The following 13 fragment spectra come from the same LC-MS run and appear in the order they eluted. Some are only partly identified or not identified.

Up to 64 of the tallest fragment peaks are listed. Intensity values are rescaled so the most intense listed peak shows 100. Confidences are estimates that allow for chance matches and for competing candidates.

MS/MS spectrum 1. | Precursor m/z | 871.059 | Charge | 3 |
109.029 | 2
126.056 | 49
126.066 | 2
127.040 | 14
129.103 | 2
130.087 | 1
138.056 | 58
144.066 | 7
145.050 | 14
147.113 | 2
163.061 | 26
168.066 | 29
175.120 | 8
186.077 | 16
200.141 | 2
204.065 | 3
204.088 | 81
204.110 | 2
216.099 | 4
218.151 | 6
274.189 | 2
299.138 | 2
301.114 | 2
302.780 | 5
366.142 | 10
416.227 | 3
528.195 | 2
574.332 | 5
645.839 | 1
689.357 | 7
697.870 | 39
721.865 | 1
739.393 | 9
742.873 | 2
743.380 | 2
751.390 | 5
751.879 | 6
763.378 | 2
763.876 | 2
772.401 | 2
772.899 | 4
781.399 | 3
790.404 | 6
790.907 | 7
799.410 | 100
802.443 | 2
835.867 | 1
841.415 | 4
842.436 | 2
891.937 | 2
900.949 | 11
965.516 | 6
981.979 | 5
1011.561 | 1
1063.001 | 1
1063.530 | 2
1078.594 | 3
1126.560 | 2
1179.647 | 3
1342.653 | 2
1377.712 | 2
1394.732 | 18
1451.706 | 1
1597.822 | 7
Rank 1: N(+1216.42)TTLYIDRAEAK
Match confidence: probable
Other possibilities: none found
PTMs: an N-glycan of composition HexNAc2Hex5 on N1; Calculated mass: 2610.1430 Da; Order not fixed by the main ion series: N1-T2, R8-E10
Ions assigned:
129.10  y1-H2O
130.09  y1-NH3
138.06  HexNAc fragment
144.07  HexNAc fragment
147.11  y1
168.07  HexNAc-2H2O
186.08  HexNAc-H2O
200.14  y2-H2O
204.09  HexNAc
216.10  b2
218.15  y2
299.14  b3-H2O
366.14  HexHexNAc
528.20  Hex2HexNAc
574.33  y5
689.36  y6
697.87  Y0^2+
799.41  Y1^2+
802.44  y7
900.95  Y2^2+
965.52  y8
981.98  Y3^2+
1063.00  Y4^2+
1078.59  y9
1179.65  y10
1394.73  Y0
1597.82  Y1

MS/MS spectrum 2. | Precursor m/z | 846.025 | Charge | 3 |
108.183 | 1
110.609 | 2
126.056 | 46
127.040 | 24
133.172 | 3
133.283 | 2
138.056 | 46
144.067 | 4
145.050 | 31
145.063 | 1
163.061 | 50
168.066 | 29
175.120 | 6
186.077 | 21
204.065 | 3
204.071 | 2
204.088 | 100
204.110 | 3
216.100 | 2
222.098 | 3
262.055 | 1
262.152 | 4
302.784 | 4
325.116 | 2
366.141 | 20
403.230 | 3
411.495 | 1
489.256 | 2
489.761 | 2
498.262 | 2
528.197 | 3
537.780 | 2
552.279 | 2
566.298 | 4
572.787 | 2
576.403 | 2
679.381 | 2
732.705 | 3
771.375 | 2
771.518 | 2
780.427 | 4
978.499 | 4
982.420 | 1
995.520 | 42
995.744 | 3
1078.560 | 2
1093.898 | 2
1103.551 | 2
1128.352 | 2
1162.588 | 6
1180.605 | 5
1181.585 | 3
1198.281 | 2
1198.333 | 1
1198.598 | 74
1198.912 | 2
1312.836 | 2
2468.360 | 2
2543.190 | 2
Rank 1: N(+1540.53)TTLYIDR
Match confidence: probable
Other possibilities: none found
PTMs: an N-glycan of composition HexNAc2Hex7 on N1; Calculated mass: 2535.0369 Da; Order not fixed by the main ion series: N1-T2, I6-D7
Ions assigned:
138.06  HexNAc fragment
144.07  HexNAc fragment
168.07  HexNAc-2H2O
175.12  y1
186.08  HexNAc-H2O
204.09  HexNAc
216.10  b2
366.14  HexHexNAc
403.23  y3
498.26  Y0^2+
528.20  Hex2HexNAc
566.30  y4
679.38  y5
780.43  y6
995.52  Y0
1198.60  Y1

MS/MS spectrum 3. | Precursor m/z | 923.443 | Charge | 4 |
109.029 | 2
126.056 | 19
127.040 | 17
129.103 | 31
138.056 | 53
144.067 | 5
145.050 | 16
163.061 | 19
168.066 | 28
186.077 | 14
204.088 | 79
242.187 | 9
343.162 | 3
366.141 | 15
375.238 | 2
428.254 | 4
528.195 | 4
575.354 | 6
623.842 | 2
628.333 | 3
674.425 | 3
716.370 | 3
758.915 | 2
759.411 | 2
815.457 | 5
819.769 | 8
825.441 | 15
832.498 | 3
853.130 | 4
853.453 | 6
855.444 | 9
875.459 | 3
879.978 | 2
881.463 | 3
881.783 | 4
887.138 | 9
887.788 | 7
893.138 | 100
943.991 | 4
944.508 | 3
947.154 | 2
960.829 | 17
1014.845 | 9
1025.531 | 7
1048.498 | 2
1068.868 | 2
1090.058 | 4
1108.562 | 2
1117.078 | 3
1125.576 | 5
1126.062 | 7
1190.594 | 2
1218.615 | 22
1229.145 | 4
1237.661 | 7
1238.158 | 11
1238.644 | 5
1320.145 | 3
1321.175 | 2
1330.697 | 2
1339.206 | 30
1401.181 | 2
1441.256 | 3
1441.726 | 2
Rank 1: LKGEAEYQEIRNPNGTVTVISR, glycosylated (about 1216 Da of glycan, composition uncertain)
Match confidence: probable
Other possibilities: none found
Ions assigned:
138.06  HexNAc fragment
144.07  HexNAc fragment
168.07  HexNAc-2H2O
186.08  HexNAc-H2O
204.09  HexNAc
242.19  b2
366.14  HexHexNAc
375.24  y3
428.25  b4
528.20  Hex2HexNAc
575.35  y5
628.33  b6
674.43  y6
716.37  b12^2+
815.46  y8-NH3
825.44  Y0^3+
832.50  y8
893.14  Y1^3+
960.83  Y2^3+
1014.85  Y3^3+
1048.50  b9
1068.87  Y4^3+
1108.56  y20-NH3^2+
1117.08  y20^2+
1237.66  Y0^2+
1238.16  Y0^2+ M+1
1339.21  Y1^2+

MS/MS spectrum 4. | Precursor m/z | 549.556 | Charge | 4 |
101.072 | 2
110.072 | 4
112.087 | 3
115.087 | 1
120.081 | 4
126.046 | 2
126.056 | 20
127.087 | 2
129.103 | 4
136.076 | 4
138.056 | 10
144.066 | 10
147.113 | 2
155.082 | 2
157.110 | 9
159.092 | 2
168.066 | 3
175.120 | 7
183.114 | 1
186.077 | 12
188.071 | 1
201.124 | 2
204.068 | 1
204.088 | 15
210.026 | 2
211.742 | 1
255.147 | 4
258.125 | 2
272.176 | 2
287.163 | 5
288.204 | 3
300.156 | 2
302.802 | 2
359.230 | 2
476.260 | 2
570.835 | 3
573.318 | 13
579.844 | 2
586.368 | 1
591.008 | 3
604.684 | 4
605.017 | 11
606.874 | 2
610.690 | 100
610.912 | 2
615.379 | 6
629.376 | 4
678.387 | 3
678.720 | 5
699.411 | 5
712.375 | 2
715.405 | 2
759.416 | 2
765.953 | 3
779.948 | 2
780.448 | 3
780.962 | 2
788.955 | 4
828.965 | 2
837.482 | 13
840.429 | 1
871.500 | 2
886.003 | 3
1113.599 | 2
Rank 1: RPPPLRPGVTSVPGFPR and O-linked sugar of composition HexNAc1Hex1 (+365.132 Da), position not fixed by the fragments
Match confidence: probable
Other possibilities: none found
Ions assigned:
112.09  R-NH3 immonium
120.08  F immonium
127.09  PG-CO internal
138.06  HexNAc fragment
144.07  HexNAc fragment
155.08  PG internal
157.11  y1-H2O
168.07  HexNAc-2H2O
175.12  y1
183.11  VT-H2O internal
186.08  HexNAc-H2O
201.12  VT internal
204.09  HexNAc
255.15  y2-NH3
272.18  y2
287.16  y5^2+
359.23  b6^2+
476.26  y4
570.84  b11-H2O^2+
573.32  y5
579.84  b11^2+
610.69  Y0^3+
629.38  b12^2+
678.39  Y1^3+
678.72  Y1^3+ M+1
759.42  y7
779.95  b15^2+
780.45  y15-NH3^2+
788.96  y15^2+
828.97  y16-NH3^2+
837.48  y16^2+
1113.60  y11

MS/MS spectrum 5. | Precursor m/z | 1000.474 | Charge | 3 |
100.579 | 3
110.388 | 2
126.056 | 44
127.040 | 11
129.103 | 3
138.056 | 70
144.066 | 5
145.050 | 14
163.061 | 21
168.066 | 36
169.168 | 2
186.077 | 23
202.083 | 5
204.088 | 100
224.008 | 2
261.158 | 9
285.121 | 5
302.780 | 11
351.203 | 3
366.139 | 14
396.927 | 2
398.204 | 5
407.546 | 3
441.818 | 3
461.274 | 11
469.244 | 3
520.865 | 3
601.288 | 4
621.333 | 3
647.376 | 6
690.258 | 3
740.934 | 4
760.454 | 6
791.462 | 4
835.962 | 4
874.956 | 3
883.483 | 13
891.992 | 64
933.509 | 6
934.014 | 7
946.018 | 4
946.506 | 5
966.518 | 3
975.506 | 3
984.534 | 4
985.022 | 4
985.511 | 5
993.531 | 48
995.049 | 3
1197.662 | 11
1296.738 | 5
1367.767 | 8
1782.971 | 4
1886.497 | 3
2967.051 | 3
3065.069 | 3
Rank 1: N(+1216.42)STIAVNSHVLSVSINK
Match confidence: probable
Other possibilities: none found
PTMs: an N-glycan of composition HexNAc2Hex5 on N1; Calculated mass: 2998.3864 Da; Order not fixed by the main ion series: N1-S2, N7-V10, S12-V13, S14-I15, N16-K17
Ions assigned:
129.10  y1-H2O
138.06  HexNAc fragment
144.07  HexNAc fragment
168.07  HexNAc-2H2O
186.08  HexNAc-H2O
202.08  b2
204.09  HexNAc
261.16  y2
285.12  b3-H2O
366.14  HexHexNAc
398.20  b4-H2O
461.27  y4
469.24  b5-H2O
647.38  y6
740.93  y14^2+
760.45  y7
791.46  y15^2+
891.99  Y0^2+
993.53  Y1^2+
1197.66  y11
1296.74  y12
1367.77  y13
1782.97  Y0

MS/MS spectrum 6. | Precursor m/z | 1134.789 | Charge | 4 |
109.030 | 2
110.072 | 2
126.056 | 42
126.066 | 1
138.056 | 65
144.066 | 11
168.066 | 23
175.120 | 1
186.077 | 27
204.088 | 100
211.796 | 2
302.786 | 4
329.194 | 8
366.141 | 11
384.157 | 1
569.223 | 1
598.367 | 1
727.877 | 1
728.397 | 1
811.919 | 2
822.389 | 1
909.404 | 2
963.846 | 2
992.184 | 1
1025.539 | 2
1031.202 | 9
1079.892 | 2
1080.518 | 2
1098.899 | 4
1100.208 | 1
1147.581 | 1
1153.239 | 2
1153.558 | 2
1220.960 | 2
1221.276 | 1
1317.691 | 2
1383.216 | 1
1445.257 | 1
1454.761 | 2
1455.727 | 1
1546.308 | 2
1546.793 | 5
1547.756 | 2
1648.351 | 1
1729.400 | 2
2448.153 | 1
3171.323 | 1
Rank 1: VLDQNDHSPVLVHPAPAN(+1647.61)GSLEVAVPGR
Match confidence: probable
Other possibilities: none found
PTMs: an N-glycan of composition HexNAc5Hex3Fuc1 on N18; Calculated mass: 4535.1073 Da; Protein: Protocadherin-8 (Pcdh8, D3ZE55); Taxon: Rattus norvegicus; Order not fixed by the main ion series: V1-H7, P9-V12, P14-A15, P16-E22, V23-V25, P26-G27
Ions assigned:
110.07  H immonium
138.06  HexNAc fragment
144.07  HexNAc fragment
168.07  HexNAc-2H2O
175.12  y1
186.08  HexNAc-H2O
204.09  HexNAc
329.19  y3
366.14  HexHexNAc
598.37  y6
727.88  b13^2+
811.92  b15^2+
822.39  b7
909.40  b8
1025.54  y21-NH3^2+
1031.20  Y1^3+
1079.89  Y1+Fuc^3+
1098.90  Y2^3+
1147.58  Y2+Fuc^3+
1317.69  b12
1454.76  b13
1546.31  Y1^2+

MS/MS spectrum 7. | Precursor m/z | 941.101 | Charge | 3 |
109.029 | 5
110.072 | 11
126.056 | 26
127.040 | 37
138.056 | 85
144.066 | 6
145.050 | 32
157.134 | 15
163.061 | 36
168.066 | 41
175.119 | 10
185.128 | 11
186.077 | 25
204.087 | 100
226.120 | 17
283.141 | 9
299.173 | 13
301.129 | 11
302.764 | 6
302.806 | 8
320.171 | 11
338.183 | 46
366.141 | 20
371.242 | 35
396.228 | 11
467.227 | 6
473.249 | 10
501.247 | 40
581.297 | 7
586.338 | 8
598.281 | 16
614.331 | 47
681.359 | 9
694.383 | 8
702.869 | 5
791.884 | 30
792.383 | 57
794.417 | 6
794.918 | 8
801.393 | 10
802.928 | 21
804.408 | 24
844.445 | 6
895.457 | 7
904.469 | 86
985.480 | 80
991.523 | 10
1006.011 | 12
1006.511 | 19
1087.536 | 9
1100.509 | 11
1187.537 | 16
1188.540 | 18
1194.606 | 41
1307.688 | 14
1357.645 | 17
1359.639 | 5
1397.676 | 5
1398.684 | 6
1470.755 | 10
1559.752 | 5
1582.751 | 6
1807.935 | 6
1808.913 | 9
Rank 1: VTHYLPNVTLEYR with an N-glycan of about 1216 Da, composition not settled
Match confidence: probable
Other possibilities: none found
Ions assigned:
110.07  H immonium
138.06  HexNAc fragment
144.07  HexNAc fragment
168.07  HexNAc-2H2O
175.12  y1
186.08  HexNAc-H2O
204.09  HexNAc
301.13  HY internal
320.17  b3-H2O
338.18  b3
366.14  HexHexNAc
467.23  y3
473.25  a4
501.25  b4
586.34  a5
614.33  b5
681.36  y5
702.87  y11^2+
802.93  Y0^2+
904.47  Y1^2+
991.52  y8
1006.01  Y2^2+
1006.51  Y2^2+ M+1
1807.94  Y1

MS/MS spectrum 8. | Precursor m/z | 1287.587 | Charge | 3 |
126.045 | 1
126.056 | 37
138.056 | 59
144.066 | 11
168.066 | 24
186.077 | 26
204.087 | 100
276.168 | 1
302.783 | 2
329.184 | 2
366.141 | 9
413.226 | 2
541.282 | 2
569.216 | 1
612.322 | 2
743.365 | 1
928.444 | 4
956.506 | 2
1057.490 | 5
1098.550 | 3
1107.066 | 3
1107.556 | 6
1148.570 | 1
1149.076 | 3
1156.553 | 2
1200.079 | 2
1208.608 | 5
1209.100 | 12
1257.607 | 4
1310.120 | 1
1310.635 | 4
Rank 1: SLQLSVDNVTVEGQMAGAHTR plus an N-glycan near 1648 Da; its composition is open
Match confidence: probable
Other possibilities: none found
Ions assigned:
138.06  HexNAc fragment
144.07  HexNAc fragment
168.07  HexNAc-2H2O
186.08  HexNAc-H2O
204.09  HexNAc
276.17  y2
329.18  b3
366.14  HexHexNAc
413.23  y3
541.28  y5
612.32  y6
743.37  y7
928.44  y9
956.51  b9
1057.49  y10
1107.07  Y0^2+
1156.55  y11
1208.61  Y1^2+
1209.10  Y1^2+ M+1
1257.61  y12
1310.12  Y2^2+

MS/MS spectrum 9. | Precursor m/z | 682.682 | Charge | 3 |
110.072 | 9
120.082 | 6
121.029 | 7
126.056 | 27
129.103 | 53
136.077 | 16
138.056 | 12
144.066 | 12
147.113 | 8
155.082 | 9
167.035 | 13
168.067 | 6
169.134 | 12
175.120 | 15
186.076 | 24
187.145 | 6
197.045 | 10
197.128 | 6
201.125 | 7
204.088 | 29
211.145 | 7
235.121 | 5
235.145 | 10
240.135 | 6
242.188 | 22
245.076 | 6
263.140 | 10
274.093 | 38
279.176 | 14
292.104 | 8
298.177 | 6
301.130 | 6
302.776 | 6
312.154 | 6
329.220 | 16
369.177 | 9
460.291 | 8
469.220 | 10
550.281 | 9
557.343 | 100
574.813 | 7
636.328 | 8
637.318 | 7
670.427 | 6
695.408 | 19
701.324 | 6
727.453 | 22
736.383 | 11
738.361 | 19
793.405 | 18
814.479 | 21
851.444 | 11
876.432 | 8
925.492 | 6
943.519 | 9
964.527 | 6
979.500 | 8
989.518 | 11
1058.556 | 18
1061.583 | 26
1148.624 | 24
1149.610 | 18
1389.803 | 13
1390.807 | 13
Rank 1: LKSPLITSPMFR with O-linked sugar of composition HexNAc1Hex1NeuAc1 (+656.228 Da) (unlocalised)
Match confidence: probable
Other possibilities: none found
Ions assigned:
120.08  F immonium
138.06  HexNAc fragment
144.07  HexNAc fragment
168.07  HexNAc-2H2O
175.12  y1
186.08  HexNAc-H2O
204.09  HexNAc
242.19  b2
274.09  NeuAc-H2O
292.10  NeuAc
298.18  SPL internal
329.22  b3
460.29  b9-H2O^2+
550.28  y4
574.81  y10^2+
637.32  y5
695.41  Y0^2+
738.36  y6
851.44  y7
964.53  y8
1061.58  y9
1148.62  y10
1389.80  Y0
1390.81  Y0 M+1

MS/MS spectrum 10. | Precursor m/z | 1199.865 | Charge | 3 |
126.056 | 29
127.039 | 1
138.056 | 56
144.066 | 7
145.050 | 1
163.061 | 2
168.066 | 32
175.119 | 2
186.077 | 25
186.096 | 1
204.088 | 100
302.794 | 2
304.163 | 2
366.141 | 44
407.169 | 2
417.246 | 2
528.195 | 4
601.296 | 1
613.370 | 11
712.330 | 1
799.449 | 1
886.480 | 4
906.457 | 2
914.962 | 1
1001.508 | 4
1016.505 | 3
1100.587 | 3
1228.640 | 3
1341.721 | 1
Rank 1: SGGNATLQVDSWPVIER, glycosylated (about 1769 Da of glycan, composition uncertain)
Match confidence: probable
Other possibilities: none found
Ions assigned:
138.06  HexNAc fragment
144.07  HexNAc fragment
168.07  HexNAc-2H2O
175.12  y1
186.08  HexNAc-H2O
204.09  HexNAc
304.16  y2
366.14  HexHexNAc
417.25  y3
528.20  Hex2HexNAc
601.30  b7
613.37  y5
712.33  b8-NH3
799.45  y6
886.48  y7
914.96  Y0^2+
1001.51  y8
1016.51  Y1^2+
1100.59  y9
1228.64  y10
1341.72  y11

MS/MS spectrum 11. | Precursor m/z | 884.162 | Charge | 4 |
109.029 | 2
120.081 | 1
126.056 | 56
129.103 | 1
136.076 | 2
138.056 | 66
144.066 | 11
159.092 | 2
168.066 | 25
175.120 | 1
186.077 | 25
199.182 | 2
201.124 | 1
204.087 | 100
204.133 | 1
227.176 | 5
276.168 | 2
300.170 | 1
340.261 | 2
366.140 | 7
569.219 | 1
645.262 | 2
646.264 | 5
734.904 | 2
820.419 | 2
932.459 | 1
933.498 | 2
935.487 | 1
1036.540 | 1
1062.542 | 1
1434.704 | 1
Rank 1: no reliable match

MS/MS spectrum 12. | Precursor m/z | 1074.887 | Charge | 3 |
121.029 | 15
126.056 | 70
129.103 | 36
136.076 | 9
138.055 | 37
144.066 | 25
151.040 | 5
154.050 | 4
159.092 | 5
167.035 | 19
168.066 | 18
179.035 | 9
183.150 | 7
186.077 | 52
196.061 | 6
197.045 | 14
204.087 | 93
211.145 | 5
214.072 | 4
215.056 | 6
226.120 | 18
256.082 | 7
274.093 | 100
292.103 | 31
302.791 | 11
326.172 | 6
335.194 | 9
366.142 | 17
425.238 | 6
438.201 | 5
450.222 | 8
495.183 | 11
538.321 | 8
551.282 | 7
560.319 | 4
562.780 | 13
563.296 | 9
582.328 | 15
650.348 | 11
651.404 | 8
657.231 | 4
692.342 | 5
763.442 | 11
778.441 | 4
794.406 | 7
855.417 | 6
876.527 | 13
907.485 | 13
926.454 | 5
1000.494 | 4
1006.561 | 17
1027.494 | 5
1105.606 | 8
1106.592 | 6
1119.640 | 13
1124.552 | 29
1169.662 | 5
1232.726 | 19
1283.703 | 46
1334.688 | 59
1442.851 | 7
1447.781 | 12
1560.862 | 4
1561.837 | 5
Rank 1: DLKPQPDIVLLPLPTAYELDSTK plus O-linked sugar of composition HexNAc1Hex1NeuAc1 (+656.228 Da), site not determined
Match confidence: probable
Other possibilities: none found
Ions assigned:
129.10  y1-H2O
136.08  Y immonium
138.06  HexNAc fragment
144.07  HexNAc fragment
159.09  y3-H2O^2+
168.07  HexNAc-2H2O
183.15  LP-CO internal
186.08  HexNAc-H2O
204.09  HexNAc
211.15  LP internal
226.12  PQ internal
274.09  NeuAc-H2O
292.10  NeuAc
326.17  PDI internal
335.19  y3
366.14  HexHexNAc
425.24  PDIV internal
438.20  PQPD internal
450.22  y4
551.28  PQPDI internal
560.32  b10^2+
562.78  y10^2+
563.30  y5
582.33  b5
657.23  HexHexNAcNeuAc
692.34  y6
794.41  b7
855.42  y7
907.49  b8
926.45  y8
1006.56  b9
1027.49  y9
1105.61  y20^2+
1119.64  b10
1124.55  y10
1169.66  y21^2+
1232.73  b11
1283.70  Y0^2+
1334.69  y12
1442.85  b13
1447.78  y13
1560.86  y14

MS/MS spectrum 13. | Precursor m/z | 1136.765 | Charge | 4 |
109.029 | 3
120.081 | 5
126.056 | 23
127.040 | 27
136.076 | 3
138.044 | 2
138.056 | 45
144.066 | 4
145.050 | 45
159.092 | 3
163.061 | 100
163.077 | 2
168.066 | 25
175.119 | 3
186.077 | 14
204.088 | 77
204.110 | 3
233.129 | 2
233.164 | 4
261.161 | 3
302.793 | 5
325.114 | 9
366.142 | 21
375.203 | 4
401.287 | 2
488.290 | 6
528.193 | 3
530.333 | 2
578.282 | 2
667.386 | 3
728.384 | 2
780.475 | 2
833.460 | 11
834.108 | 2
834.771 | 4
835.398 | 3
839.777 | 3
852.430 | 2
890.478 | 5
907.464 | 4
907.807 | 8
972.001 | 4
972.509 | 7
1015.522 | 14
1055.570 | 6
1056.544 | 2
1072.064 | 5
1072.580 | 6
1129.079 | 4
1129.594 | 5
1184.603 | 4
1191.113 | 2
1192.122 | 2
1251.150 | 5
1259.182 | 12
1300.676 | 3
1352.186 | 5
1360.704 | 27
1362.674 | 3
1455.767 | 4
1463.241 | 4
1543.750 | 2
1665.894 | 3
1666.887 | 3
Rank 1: FLNLSYNPIGTIEGSMLHELLR with an N-glycan of about 2027 Da, composition not settled
Match confidence: probable
Other possibilities: none found
Ions assigned:
120.08  F immonium
136.08  Y immonium
138.06  HexNAc fragment
144.07  HexNAc fragment
168.07  HexNAc-2H2O
175.12  y1
186.08  HexNAc-H2O
204.09  HexNAc
233.16  a2
261.16  b2
366.14  HexHexNAc
375.20  b3
401.29  y3
488.29  b4
528.19  Hex2HexNAc
530.33  y4
667.39  y5
728.38  y13^2+
780.48  y6
833.46  y15^2+
835.40  b7-NH3
839.78  Y0^3+
852.43  b7
890.48  y16^2+
907.46  Y1^3+
972.00  y17^2+
972.51  y17^2+ M+1
1015.52  y18^2+
1055.57  y9
1072.06  y19^2+
1129.08  y20^2+
1184.60  y10
1259.18  Y0^2+
1360.70  Y1^2+
1455.77  y13
1665.89  y15
1666.89  y15 M+1

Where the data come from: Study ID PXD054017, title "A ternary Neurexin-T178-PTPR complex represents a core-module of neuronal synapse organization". Organisms in this study: Mus musculus and Rattus norvegicus. Proteolytic enzyme: trypsin. Fragmentation by HCD.